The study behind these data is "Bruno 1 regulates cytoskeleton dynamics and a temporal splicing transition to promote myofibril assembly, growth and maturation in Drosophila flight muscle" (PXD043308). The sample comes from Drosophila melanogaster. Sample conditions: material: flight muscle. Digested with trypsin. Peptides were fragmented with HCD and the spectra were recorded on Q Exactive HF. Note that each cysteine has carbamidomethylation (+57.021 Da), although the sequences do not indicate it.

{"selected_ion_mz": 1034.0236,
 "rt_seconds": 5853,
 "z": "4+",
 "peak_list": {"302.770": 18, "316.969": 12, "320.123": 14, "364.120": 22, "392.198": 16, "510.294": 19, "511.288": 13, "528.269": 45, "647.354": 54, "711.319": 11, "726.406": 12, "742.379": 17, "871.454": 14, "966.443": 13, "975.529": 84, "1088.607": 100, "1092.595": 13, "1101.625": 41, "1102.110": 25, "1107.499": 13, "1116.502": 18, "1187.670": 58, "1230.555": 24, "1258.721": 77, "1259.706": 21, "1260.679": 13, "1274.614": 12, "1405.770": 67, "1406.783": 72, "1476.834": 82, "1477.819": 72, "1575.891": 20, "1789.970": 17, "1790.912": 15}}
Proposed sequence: VLSEM[+15.9949]LDCKPFFFGDEPTTLDVVAFAVLSQLHYLSK
Match confidence: probable, 90%
Mods: oxidation on M5
Molecular formula: C191H290N42O56S2
Mass error: +1.8 ppm
Backbone bonds with an ion: 11 of 35
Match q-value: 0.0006
Precursor neutral mass: 4132.065 Da
Stretches of unproven order: V1-E16, P17-L20, D21-V22, S29-L31, Y33-K36
Fragment assignments: {"320.123": "int(FGD)", "364.120": "int(SEM[+15.9949])", "392.198": "int(PFF)", "510.294": "y4", "528.269": "int(PTTLD)", "647.354": "y5", "711.319": "int(PFFFGD)", "871.454": "y7-NH3", "966.443": "b16++", "975.529": "y8", "1088.607": "y9", "1092.595": "y20-H2O++", "1101.625": "y20++", "1107.499": "b19-NH3++", "1187.670": "y10", "1258.721": "y11", "1405.770": "y12", "1406.783": "y12 iso1", "1476.834": "y13", "1575.891": "y14", "1789.970": "y16"}